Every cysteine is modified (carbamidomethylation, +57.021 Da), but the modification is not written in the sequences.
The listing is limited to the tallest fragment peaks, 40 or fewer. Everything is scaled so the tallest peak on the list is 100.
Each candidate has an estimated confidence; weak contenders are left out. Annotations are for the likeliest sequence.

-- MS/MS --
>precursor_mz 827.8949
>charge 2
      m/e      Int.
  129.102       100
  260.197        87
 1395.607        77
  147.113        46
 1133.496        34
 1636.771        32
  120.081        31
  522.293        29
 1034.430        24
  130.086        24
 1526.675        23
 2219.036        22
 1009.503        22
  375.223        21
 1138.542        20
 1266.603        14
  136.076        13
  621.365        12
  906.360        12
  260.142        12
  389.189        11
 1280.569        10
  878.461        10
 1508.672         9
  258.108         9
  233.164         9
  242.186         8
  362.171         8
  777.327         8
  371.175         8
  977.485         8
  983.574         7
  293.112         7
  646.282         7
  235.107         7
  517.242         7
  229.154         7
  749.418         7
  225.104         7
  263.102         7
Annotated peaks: y1-H2O at 129.102; y2 at 260.197; b11 at 1395.607; y1 at 147.113; b9 at 1133.496; imm F at 120.081; y4 at 522.293; b8 at 1034.430; y1-NH3 at 130.086; y12 at 1526.675; y8 at 1009.503; y3 at 375.223; y9 at 1138.542; y10 at 1266.603; y5 at 621.365; b7 at 906.360; b2 at 260.142; b3 at 389.189; b10 at 1280.569; y7 at 878.461; b12 at 1508.672; internal EQ at 258.108; y2-H2O at 242.186; internal VFD at 362.171; b6 at 777.327; b3-H2O at 371.175; b5 at 646.282; internal FD-CO at 235.107; b4 at 517.242; y6 at 749.418; internal FD at 263.102
Putative peptide: KMEQEMEQVFDIK (99%)
Modified residues: none
Chemical formula: C71H115N17O24S2
Intensity explained: 86%
Backbone bonds with an ion: 12 of 12
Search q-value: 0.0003
Organism: Nematostella vectensis
Measured neutral mass: 1653.775 Da
Stretches of unproven order: none

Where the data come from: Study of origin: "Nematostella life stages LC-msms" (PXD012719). Sample source (organism): Nematostella vectensis. Digestion of the proteins employed trypsin. Instrument = Q Exactive. Fragment m/z values are singly charged equivalents where a charge could be assigned, and as recorded otherwise.